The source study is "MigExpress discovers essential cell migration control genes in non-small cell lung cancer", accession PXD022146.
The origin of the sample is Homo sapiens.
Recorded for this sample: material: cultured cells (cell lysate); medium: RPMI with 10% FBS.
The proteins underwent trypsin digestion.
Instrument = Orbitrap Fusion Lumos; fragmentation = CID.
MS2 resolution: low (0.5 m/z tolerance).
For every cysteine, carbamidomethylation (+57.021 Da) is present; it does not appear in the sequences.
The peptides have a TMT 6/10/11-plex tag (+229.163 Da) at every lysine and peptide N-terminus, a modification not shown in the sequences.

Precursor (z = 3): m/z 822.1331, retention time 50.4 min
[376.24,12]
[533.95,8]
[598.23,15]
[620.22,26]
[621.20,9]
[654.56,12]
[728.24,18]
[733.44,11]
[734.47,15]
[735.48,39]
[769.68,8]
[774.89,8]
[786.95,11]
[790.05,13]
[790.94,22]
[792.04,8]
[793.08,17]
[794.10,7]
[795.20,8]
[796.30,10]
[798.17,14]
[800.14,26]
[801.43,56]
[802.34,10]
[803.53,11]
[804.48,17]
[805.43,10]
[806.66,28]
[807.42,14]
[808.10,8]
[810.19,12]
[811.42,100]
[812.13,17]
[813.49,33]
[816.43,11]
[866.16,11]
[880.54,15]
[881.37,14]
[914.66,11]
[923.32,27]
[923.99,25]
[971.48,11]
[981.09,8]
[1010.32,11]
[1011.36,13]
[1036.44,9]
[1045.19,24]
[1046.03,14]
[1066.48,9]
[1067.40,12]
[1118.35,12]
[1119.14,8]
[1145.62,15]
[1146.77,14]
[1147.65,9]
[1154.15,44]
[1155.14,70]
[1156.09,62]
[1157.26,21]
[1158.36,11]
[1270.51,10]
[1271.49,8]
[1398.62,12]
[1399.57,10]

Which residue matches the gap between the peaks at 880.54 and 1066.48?
Between the peaks lies a gap of 185.94, matching tryptophan (W), for which the residue mass is 186.08.

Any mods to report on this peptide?
No reportable modification.

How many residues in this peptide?
13 amino acid residues.

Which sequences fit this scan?
FQDNFEFIQWFKK (confidence 0.99)

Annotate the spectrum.
376.24,y1
733.44,y2
880.54,y3
1066.48,y4
533.95,y4^2+
654.56,y6^2+
866.16,y9^2+
620.22,b3
1270.51,b8
1398.62,b9
793.08,b10^2+
1045.19,b12^2+
621.20,b3 isotope
1271.49,b8 isotope
1399.57,b9 isotope

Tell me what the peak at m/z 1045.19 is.
m/z 1045.19 is b12^2+: the first 12 residues (FQDNFEFIQWFK), charge 2+.